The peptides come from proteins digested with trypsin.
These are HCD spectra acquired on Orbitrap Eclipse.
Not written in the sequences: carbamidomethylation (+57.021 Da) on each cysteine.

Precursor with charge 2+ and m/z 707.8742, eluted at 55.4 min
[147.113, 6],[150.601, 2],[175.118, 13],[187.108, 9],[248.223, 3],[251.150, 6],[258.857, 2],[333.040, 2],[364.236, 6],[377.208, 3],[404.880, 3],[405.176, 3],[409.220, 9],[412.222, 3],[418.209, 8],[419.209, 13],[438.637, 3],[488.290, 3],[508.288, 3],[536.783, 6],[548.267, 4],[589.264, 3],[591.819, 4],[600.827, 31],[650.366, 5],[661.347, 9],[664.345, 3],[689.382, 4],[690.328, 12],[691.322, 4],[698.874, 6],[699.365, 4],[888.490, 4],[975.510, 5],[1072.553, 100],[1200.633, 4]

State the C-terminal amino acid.
Arginine (R)

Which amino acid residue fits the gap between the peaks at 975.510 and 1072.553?
The spacing comes out at 97.043. That corresponds to proline (P), residue mass 97.053.

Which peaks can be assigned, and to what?
175.118 = y1+, 548.267 = y4+, 661.347 = y5+, 888.490 = y7+, 975.510 = y8+, 1072.553 = y9+, 536.783 = y9++, 1200.633 = y10+, 600.827 = y10++, 650.366 = y11++, 591.819 = y10-H2O++, 187.108 = a2+, 698.874 = precursor-H2O++, 699.365 = precursor-NH3++, 412.222 = internal PSNI

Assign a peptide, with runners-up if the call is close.
DVKPSNILVNCR
Match confidence: very high

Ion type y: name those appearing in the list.
y1, y4, y5, y7, y8, y9, y10 and y11.

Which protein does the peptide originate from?
Dual specificity mitogen-activated protein kinase kinase 2 (Map2k2, A0A8C2M187), residues 194 to 205.

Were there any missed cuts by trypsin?
No missed sites.

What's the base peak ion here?
The ion y9+ gives the peak at m/z 1072.553; it corresponds to the last 9 residues (PSNILVNCR), charge 1+.